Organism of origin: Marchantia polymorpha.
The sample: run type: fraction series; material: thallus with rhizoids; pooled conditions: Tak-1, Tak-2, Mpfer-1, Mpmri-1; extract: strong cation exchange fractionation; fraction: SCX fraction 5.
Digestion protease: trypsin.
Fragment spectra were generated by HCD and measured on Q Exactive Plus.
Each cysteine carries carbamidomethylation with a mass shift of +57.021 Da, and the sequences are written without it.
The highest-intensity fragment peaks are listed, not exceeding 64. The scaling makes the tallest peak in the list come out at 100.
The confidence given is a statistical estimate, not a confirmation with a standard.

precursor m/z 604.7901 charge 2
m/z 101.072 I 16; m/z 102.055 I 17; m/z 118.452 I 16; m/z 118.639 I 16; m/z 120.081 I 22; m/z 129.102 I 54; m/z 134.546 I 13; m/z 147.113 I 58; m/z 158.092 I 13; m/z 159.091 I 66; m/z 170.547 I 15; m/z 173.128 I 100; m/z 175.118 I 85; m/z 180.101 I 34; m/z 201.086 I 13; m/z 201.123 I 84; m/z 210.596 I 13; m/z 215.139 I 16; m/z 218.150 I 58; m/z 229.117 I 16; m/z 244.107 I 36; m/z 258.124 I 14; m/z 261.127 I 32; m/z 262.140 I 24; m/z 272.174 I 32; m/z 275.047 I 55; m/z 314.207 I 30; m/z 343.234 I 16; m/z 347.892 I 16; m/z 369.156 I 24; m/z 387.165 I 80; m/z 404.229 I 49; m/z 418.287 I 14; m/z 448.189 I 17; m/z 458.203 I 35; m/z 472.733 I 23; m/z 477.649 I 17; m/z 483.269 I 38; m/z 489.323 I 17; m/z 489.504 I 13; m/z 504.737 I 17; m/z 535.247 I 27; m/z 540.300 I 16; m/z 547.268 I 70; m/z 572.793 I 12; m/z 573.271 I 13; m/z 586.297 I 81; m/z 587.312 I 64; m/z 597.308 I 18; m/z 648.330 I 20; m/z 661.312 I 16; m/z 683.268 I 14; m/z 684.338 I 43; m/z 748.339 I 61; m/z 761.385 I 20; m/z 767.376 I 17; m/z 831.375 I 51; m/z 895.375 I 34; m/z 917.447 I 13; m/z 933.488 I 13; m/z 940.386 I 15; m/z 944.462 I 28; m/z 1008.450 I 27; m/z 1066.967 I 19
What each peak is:
173.13,a2
175.12,y1
201.12,b2
547.27,y4
748.34,y6
831.38,y7-CH4SO
684.34,y6-CH4SO
483.27,y4-CH4SO
895.38,y7
314.21,b3
944.46,y8-CH4SO
1008.45,y8
472.73,y8-CH4SO^2
597.31,y5-CH4SO
504.74,y8^2
448.19,y7^2
101.07,Imm-Q
661.31,y5
158.09,y1-NH3
572.79,precursor-CH4SO^2
Best hit: SIIM(ox)SNPQM(ox)R
ID confidence: secure
Competing matches: none found
PTMs: oxidation on M4 and oxidation on M9; Chemical formula: C48H85N15O17S2; Calculated monoisotopic mass: 1207.5689 Da; Precursor mass error: -2.7 ppm; Explained intensity: 39%; Cleavages seen: 6 of 9; Order not fixed by the main ion series: S1-I2, P7-M9